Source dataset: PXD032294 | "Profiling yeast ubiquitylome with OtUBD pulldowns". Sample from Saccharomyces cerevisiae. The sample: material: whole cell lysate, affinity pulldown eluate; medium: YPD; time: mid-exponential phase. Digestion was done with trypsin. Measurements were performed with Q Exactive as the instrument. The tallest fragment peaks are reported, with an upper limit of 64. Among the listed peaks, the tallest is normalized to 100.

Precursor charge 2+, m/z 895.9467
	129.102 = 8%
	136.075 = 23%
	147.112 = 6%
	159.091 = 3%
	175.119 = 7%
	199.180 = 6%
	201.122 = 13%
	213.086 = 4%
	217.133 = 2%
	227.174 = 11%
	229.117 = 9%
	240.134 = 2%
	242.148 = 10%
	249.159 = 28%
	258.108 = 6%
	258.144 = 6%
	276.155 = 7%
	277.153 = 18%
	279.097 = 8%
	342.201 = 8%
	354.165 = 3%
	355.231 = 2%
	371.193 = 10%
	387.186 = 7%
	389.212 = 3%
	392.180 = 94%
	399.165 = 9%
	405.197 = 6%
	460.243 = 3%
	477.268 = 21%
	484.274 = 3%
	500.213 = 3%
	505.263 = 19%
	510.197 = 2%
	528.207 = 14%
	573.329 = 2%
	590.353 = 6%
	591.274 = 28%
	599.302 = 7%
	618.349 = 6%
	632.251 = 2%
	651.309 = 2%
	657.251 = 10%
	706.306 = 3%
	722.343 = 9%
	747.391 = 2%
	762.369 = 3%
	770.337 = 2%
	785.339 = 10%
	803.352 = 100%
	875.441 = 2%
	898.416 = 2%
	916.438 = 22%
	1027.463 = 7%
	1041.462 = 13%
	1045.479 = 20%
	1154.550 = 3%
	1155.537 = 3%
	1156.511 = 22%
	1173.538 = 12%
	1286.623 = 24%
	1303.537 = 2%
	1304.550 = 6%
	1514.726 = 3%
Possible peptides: {"LYDILQEIPDWEEK": "99%"}
Modified residues: none; Calculated monoisotopic mass: 1789.8774 Da; Explained intensity: 89%; Bonds covered: 12 of 13; Protein: U3 small nucleolar RNA-associated protein 22 (UTP22, P53254); Species: Saccharomyces cerevisiae
Fragment ions:
m/z 129.102: y1-H2O+
m/z 136.075: imm Y
m/z 147.112: y1+
m/z 159.091: imm W
m/z 199.180: internal-IL-CO
m/z 201.122: internal-DI-CO
m/z 213.086: internal-PD
m/z 227.174: internal-IL
m/z 229.117: internal-DI
m/z 242.148: internal-LQ
m/z 249.159: a2+
m/z 258.108: internal-QE
m/z 258.144: y2-H2O+
m/z 276.155: y2+
m/z 277.153: b2+
m/z 279.097: internal-YD
m/z 342.201: internal-DIL
m/z 355.231: internal-ILQ
m/z 371.193: internal-LQE
m/z 387.186: y3-H2O+
m/z 392.180: b3+
m/z 399.165: internal-PDW
m/z 405.197: y3+
m/z 477.268: a4+
m/z 484.274: internal-ILQE
m/z 505.263: b4+
m/z 528.207: internal-PDWE
m/z 590.353: a5+
m/z 591.274: y4+
m/z 618.349: b5+
m/z 657.251: internal-PDWEE
m/z 706.306: y5+
m/z 785.339: y6-H2O+
m/z 803.352: y6+
m/z 875.441: b7+
m/z 916.438: y7+
m/z 1027.463: y8-H2O+
m/z 1045.479: y8+
m/z 1155.537: y9-H2O+
m/z 1156.511: y9-NH3+
m/z 1173.538: y9+
m/z 1286.623: y10+
m/z 1514.726: y12+